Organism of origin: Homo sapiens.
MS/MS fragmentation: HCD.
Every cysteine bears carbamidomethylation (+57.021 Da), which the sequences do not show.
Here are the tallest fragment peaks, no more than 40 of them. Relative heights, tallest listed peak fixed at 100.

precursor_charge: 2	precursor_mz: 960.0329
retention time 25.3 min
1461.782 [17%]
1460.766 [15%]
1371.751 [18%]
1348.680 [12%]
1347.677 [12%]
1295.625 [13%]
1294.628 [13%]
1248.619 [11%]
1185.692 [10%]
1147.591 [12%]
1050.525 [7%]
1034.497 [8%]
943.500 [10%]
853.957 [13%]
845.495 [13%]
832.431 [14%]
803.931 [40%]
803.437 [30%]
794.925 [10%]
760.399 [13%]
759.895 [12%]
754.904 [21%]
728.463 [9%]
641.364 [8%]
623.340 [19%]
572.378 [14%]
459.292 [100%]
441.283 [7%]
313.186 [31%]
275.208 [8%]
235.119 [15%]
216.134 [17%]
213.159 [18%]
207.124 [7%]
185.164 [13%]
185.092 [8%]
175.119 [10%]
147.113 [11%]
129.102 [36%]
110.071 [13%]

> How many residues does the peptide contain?
The peptide has 18 residues.

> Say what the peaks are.
y1+ +K (147.113); y2+ +K (275.208); y4+ +PS (459.292); y5+ +I (572.378); y7+ +GV (728.463); y11+ (1185.692); y13+ +GE (1371.751); y14++ +H (754.904); y15++ +P (803.437); y16++ +T (853.957); b2+ +LV (213.159); b12+ (1248.619); b13+ +V (1347.677); b14+ +I (1460.766); y1-H2O+ (129.102); y4-H2O+ (441.283); y15-NH3++ (794.925); a2+ (185.164); internal-PS (185.092); internal-PH-CO (207.124); internal-SK (216.134); internal-PH (235.119); internal-PSK (313.186); H immonium (110.071); y15++ M+1 (803.931); b13+ M+1 (1348.680); b14+ M+1 (1461.782)

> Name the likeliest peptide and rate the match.
#1 LVTPHGESEQIGVIPSKK [high]